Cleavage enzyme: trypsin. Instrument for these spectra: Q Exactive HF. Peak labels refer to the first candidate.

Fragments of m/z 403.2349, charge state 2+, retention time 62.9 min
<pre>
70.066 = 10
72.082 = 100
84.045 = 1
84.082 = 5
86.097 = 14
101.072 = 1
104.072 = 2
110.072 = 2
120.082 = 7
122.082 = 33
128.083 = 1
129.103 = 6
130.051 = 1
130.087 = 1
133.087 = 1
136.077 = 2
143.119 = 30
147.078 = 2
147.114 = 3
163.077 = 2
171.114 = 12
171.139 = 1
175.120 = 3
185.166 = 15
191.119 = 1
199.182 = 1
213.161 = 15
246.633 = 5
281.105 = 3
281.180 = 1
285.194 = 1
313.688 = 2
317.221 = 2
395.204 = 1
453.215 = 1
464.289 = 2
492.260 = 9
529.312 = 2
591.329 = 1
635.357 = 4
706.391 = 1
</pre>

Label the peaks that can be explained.
y1 +K (147.114) | y3 +GL (317.221) | y4 +F (464.289) | y6 +GN (635.357) | y7 +A (706.391) | b2 +VA (171.114) | y1-H2O (129.103) | y1-NH3 (130.087) | a2 (143.119) | Imm-V (72.082) | Imm-K-NH3 (84.082) | Imm-L/I (86.097) | Imm-F (120.082)

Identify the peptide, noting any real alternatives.
VAGNFGLK [99%]

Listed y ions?
y1, y3, y4, y6 and y7.

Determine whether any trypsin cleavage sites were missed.
There are none.